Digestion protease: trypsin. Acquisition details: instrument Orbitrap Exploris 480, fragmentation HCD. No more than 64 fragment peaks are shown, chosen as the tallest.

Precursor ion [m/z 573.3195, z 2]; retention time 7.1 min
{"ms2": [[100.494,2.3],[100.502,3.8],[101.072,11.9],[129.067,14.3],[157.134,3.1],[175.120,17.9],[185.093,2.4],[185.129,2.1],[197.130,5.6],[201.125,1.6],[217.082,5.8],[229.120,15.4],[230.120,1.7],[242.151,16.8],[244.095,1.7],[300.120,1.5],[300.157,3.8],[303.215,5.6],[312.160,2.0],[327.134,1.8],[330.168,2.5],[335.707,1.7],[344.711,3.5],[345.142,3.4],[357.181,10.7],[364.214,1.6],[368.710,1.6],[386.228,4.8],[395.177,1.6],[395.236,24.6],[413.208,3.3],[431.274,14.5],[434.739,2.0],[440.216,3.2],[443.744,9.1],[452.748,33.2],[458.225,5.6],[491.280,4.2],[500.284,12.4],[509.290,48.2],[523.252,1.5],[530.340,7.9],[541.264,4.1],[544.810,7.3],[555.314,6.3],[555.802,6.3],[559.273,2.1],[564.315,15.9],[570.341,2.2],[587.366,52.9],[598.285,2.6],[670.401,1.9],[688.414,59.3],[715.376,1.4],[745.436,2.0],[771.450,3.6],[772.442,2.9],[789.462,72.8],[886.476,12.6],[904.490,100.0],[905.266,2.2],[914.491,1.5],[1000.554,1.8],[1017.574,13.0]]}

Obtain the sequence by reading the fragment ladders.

With m/z 573.3195 and charge 2+, the precursor has a neutral mass of 1144.624 Da.

From the C-terminus, the y series, with water plus one proton (19.018) as its origin:
y1 175.120: +156.102 = R
y2 303.215: +128.095 = K
y3 431.274: +128.059 = Q
y4 530.340: +99.066 = V
y5 587.366: +57.026 = G
y6 688.414: +101.048 = T
y7 789.462: +101.048 = T
y8 904.490: +115.028 = D
y9 1017.574: +113.084 = L/I
The gap from the last y ion to the whole peptide (MH+) is 128.06, which corresponds to a gap (could be Q, or A + G, in either order)

b ions in order from the N-terminus, measured from a proton (1.007):
b(n) 129.067: +128.060 = a gap (could be Q, or A + G, in either order)
b(n) 242.151: +113.084 = L/I
b(n) 357.181: +115.030 = D
b(n) 458.225: +101.044 = T
b(n) 559.273: +101.048 = T

Combined: <gap 128.060>LDTTGVQKR. These steps give only the mass of each gap. Read L as L or I.

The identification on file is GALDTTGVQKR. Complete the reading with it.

128.060 Da is GA, whose residues add up to 128.059.
Total: 1144.620 Da calculated, 1144.624 Da from the precursor.

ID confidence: almost certain, 99%
Fragment matches: 904.490 -> y8; 789.462 -> y7; 688.414 -> y6; 587.366 -> y5; 509.290 -> y9^2+; 452.748 -> y8^2+; 395.236 -> y7^2+; 175.120 -> y1; 242.151 -> b3; 564.315 -> parent-H2O^2+; 229.120 -> internal LD; 431.274 -> y3; 129.067 -> b2; 1017.574 -> y9; 886.476 -> y8-H2O; 500.284 -> y9-H2O^2+; 101.072 -> a2; 357.181 -> b4; 443.744 -> y8-H2O^2+; 530.340 -> y4; 544.810 -> y10^2+; 217.082 -> internal DT; 303.215 -> y2; 458.225 -> b5; 386.228 -> y7-H2O^2+; 541.264 -> b6-H2O; 300.157 -> internal ALD; 771.450 -> y7-H2O; 344.711 -> y6^2+; 440.216 -> b5-H2O; 157.134 -> internal AL-CO; 772.442 -> y7-NH3; 598.285 -> b7-H2O; 330.168 -> internal LDT; 570.341 -> y5-NH3; 185.129 -> internal AL; 559.273 -> b6; 312.160 -> internal LDT-H2O; 670.401 -> y6-H2O; 1000.554 -> y9-NH3; 335.707 -> y6-H2O^2+; 201.125 -> internal LD-CO